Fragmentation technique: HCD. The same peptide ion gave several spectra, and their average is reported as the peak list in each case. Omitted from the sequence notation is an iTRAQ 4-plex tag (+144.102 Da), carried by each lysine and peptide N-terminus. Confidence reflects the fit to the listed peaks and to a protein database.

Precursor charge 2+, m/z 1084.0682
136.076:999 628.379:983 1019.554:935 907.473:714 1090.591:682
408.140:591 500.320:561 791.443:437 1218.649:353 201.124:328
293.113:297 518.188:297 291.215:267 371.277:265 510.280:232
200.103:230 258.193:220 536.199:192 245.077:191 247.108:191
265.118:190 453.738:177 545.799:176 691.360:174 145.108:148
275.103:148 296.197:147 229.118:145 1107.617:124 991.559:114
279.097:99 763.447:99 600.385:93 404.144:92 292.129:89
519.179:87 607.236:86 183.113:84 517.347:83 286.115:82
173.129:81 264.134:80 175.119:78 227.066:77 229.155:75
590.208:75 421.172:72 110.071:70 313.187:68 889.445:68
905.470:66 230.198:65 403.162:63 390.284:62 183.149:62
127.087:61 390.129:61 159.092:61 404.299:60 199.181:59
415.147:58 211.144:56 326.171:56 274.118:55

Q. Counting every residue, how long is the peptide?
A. Residue count: 17.

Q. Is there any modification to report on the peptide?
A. No, none.

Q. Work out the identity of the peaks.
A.
* 229.155 = y2+
* 258.193 = b1+
* 371.277 = b2+
* 500.320 = b3+
* 628.379 = b4+
* 791.443 = b5+
* 1019.554 = b7+
* 1090.591 = b8+
* 1218.649 = b9+
* 211.144 = y2-H2O+
* 889.445 = b6-NH3+
* 230.198 = a1+
* 600.385 = a4+
* 763.447 = a5+
* 991.559 = a7+
* 173.129 = int IS-CO
* 183.113 = int IS-H2O
* 200.103 = int AQ
* 201.124 = int IS
* 227.066 = int ED-H2O
* 229.118 = int DL
* 245.077 = int ED
* 264.134 = int QY-CO
* 265.118 = int YE-CO
* 275.103 = int YE-H2O
* 279.097 = int YD
* 292.129 = int QY
* 293.113 = int YE
* 313.187 = int LAQ
* 390.129 = int YED-H2O
* 403.162 = int EQY-H2O
* 408.140 = int YED
* 421.172 = int EQY
* 536.199 = int EQYD
* 136.076 = Y immonium
* 145.108 = tag ion

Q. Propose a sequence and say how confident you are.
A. LIEQYDLAQYEDIISIP
Confidence: almost certain, 99%

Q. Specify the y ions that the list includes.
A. y2.

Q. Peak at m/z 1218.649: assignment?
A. m/z 1218.649, ion b9+, the first 9 residues (LIEQYDLAQ), charge 1+.